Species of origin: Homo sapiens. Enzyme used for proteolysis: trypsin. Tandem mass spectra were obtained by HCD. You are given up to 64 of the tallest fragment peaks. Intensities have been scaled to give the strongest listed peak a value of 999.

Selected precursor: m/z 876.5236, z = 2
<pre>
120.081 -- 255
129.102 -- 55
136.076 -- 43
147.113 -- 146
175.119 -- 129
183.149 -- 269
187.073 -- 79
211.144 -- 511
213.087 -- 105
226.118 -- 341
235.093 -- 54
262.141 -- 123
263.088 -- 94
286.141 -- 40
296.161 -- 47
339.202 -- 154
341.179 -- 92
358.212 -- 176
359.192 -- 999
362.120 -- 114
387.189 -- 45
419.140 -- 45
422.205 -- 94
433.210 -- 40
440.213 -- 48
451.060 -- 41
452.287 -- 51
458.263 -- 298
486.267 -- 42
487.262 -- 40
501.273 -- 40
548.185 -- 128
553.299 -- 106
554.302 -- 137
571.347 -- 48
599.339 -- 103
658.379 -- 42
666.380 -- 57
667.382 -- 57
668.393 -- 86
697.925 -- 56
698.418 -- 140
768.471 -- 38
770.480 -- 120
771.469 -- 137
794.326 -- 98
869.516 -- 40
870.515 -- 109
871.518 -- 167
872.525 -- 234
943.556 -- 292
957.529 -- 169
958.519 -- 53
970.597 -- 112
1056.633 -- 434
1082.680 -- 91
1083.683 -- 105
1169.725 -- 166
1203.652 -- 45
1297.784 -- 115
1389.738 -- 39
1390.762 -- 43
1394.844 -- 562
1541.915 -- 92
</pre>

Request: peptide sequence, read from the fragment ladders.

The precursor at m/z 876.5236 with charge 2+ has a neutral mass of 1751.033 Da.

y ions, from the C-terminus, starting at water plus a proton (19.018):
y1 175.119: +156.101 = R
y? 658.379: +483.260 = a gap, left open
y? 771.469: +113.090 = L/I
y? 872.525: +101.056 = T
y? 943.556: +71.031 = A
y? 1056.633: +113.077 = L/I
y? 1169.725: +113.092 = L/I
y? 1297.784: +128.059 = Q
y? 1394.844: +97.060 = P
y? 1541.915: +147.071 = F
From the end of the y ladder to the whole peptide (MH+): 210.12 = perhaps L/I + P (order unknown)

Starting from a proton (1.007), the b series reads from the N-terminus:
b2 211.144: +210.137 = perhaps L/I + P (order unknown)
b3 358.212: +147.068 = F

Partial sequence: {210.137}FPQLLATL{483.260}R. L is written for L/I.

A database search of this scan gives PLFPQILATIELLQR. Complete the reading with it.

210.137 Da is PL, whose residues add up to 210.137.
483.260 Da is ELLQ, whose residues add up to 483.269.
Its calculated mass is 1751.035 Da, and the precursor gives 1751.033.

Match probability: 99%
Labelled peaks: y1 = 175.12, y5 = 658.38, y6 = 771.47, y7 = 872.53, y8 = 943.56, y9 = 1056.63, y10 = 1169.73, y11 = 1297.78, y12 = 1394.84, y12^2 = 697.93, y13 = 1541.92, b2 = 211.14, b3 = 358.21, a2 = 183.15, internal-PQI = 339.20, internal-PQIL = 452.29, Imm-F = 120.08